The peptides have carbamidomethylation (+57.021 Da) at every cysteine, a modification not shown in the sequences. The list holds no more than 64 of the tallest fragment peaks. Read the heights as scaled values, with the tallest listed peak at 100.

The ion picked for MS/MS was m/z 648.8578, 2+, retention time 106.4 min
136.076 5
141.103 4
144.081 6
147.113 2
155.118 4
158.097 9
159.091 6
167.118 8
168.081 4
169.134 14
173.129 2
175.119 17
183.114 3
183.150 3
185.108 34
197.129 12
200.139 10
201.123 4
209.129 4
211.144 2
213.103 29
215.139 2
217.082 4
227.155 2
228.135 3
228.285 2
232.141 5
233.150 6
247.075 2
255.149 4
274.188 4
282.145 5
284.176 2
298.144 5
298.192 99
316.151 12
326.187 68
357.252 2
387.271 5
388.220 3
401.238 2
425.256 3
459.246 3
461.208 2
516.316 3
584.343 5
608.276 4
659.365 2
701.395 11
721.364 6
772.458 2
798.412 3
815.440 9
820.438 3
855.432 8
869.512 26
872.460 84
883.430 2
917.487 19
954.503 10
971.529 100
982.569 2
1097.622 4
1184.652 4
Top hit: [Delta:H(2)C(2)]-LWVGNGQEIVR
Confidence: 0.85
Not ruled out: none of these, 0.15
Mass error: +1.9 ppm
Backbone bonds with an ion: 8 of 10
Peak labels:
* 175.119 = y1
* 274.188 = y2
* 387.271 = y3
* 516.316 = y4
* 701.395 = y6
* 815.440 = y7
* 872.460 = y8
* 971.529 = y9
* 326.187 = b2
* 425.256 = b3
* 798.412 = y7-NH3
* 855.432 = y8-NH3
* 954.503 = y9-NH3
* 298.192 = a2
* 159.091 = imm W

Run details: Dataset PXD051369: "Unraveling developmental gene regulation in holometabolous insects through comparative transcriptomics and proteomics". The sample was sourced from Bombyx mori. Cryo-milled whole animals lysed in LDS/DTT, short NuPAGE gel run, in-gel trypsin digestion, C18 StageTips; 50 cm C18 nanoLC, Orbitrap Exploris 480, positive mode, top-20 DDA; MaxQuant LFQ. Conditions of this sample: material: whole animal; time: egg, freshly laid (white); stage: egg. Digestion enzyme: trypsin. Measured on Orbitrap Exploris 480 (HCD).